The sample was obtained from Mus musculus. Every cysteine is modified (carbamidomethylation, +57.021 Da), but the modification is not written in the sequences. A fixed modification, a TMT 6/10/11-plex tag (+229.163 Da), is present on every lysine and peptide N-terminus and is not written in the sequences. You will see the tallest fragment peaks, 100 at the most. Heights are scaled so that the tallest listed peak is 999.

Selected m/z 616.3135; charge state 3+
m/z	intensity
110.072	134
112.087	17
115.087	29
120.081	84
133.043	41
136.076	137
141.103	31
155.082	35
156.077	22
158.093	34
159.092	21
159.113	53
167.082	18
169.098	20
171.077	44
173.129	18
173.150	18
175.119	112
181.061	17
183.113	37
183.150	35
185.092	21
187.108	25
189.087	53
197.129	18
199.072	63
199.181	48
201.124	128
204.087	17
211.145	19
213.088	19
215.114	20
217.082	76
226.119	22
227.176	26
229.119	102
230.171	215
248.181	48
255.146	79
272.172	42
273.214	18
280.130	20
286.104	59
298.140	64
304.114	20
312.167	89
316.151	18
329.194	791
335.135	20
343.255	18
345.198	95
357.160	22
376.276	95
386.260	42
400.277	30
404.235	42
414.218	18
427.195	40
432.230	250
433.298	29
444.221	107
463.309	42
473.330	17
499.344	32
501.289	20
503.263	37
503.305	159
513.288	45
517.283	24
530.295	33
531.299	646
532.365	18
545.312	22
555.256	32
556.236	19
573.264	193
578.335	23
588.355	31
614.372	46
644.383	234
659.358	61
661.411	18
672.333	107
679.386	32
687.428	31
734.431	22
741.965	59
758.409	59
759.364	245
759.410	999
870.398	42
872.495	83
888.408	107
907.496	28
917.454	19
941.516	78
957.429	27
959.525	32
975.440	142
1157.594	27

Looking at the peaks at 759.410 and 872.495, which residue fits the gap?
Between the peaks lies a gap of 113.085, matching leucine or isoleucine (L/I), for which the residue mass is 113.084.

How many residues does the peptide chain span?
It contains 15 residues.

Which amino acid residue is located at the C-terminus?
That is arginine (R).

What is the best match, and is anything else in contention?
#1 DSVIN[Deamidated]LSESVEDGPR - 99%

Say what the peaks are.
immonium R-NH3 at 112.09 | internal GP at 155.08 | y1-NH3 at 158.09 | internal SV-CO at 159.11 | internal SV-H2O at 169.10 | internal LS-CO at 173.13 | y1 at 175.12 | internal LS-H2O at 183.11 | internal SV at 187.11 | internal SE-CO at 189.09 | internal SE-H2O at 199.07 | internal LS at 201.12 | internal SE at 217.08 | internal IN[Deamidated] at 229.12 | intact tag at 230.17 | y2-NH3 at 255.15 | y2 at 272.17 | internal SES-H2O at 286.10 | internal N[Deamidated]LS-H2O at 298.14 | internal SES at 304.11 | y3-NH3 at 312.17 | internal N[Deamidated]LS at 316.15 | y3 at 329.19 | b1 at 345.20 | a2 at 404.24 | b2-H2O at 414.22 | y4-NH3 at 427.20 | b2 at 432.23 | y4 at 444.22 | a3 at 503.31 | b3-H2O at 513.29 | b3 at 531.30 | y5-H2O at 555.26 | y5-NH3 at 556.24 | y5 at 573.26 | b4 at 644.38 | y6 at 672.33 | y7 at 759.36 | b5 at 759.41 | y8-H2O at 870.40 | b6 at 872.50 | y8 at 888.41 | b7-H2O at 941.52 | y9-H2O at 957.43 | b7 at 959.53 | y9 at 975.44 | b9-H2O at 1157.59